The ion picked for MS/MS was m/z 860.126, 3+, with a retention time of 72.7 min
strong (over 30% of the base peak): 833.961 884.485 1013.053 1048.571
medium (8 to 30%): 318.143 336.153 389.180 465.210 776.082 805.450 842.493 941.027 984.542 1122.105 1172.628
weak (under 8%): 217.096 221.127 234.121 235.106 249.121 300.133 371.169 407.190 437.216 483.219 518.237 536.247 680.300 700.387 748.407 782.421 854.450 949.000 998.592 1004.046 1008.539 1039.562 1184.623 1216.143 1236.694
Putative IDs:
1) FSTFAGSITGPLYTHRPPITISSK (99%)
PTMs: none; Cleavages seen: 14 of 23; Protein's organism: Homo sapiens; Precursor neutral mass: 2577.356 Da
Assigned peaks:
217.096	b2-H2O
221.127	int. TF-CO
235.106	b2
249.121	int. TF
318.143	b3-H2O
336.153	b3
407.190	int. STFA
465.210	b4-H2O
483.219	b4
536.247	b5-H2O
680.300	b7-H2O
700.387	y12++
748.407	y13-NH3++
805.450	y14++
833.961	y15++
842.493	y8
854.450	prec-NH3+++
884.485	y16++
941.027	y17++
984.542	y18++
998.592	y9
1004.046	y19-H2O++
1013.053	y19++
1039.562	y20-H2O++
1048.571	y20++
1122.105	y21++
1172.628	y22++
1216.143	y23++
1236.694	y11

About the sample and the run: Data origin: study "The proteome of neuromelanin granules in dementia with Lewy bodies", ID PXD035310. The sample comes from Homo sapiens. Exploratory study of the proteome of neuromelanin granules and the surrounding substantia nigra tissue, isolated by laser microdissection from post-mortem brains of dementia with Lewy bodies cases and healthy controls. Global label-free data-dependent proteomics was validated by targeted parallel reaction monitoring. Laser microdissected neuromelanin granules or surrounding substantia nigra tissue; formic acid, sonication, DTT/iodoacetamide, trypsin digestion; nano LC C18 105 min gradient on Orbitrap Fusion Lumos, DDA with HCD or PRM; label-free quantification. The digesting enzyme was trypsin. How were the spectra acquired? On Orbitrap Fusion Lumos, using HCD.